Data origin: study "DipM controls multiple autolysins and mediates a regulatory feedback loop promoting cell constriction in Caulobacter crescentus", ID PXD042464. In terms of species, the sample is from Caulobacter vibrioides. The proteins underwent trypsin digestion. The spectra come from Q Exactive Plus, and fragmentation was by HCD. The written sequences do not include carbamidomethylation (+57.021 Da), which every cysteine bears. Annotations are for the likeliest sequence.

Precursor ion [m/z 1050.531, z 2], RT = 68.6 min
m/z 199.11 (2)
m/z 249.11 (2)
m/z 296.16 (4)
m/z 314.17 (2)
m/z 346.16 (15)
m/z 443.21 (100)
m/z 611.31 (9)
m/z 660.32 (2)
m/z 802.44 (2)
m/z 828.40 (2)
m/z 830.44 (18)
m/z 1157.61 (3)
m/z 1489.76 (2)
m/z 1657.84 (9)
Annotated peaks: 443.21 (y4); 830.44 (b8); 346.16 (y3); 1657.84 (b16); 611.31 (y6); 296.16 (int. PPT); 1157.61 (b11); 1489.76 (b14); 660.32 (int. PMVANF); 199.11 (int. PT); 249.11 (y2)
Suggested sequence: KGMDTLALPMVANFPAPPTE (fairly confident)
Elemental formula: C94H150N22O28S2
Theoretical neutral mass: 2099.0431 Da
Matched intensity: 96%
Backbone bonds with an ion: 6 of 19
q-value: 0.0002
From protein: Soluble lytic murein transglycosylase SdpA (sdpA, A0A0H3C7P1)
Organism: Caulobacter vibrioides
Neutral mass: 2099.047 Da
Peptide ends: one end was not made by the enzyme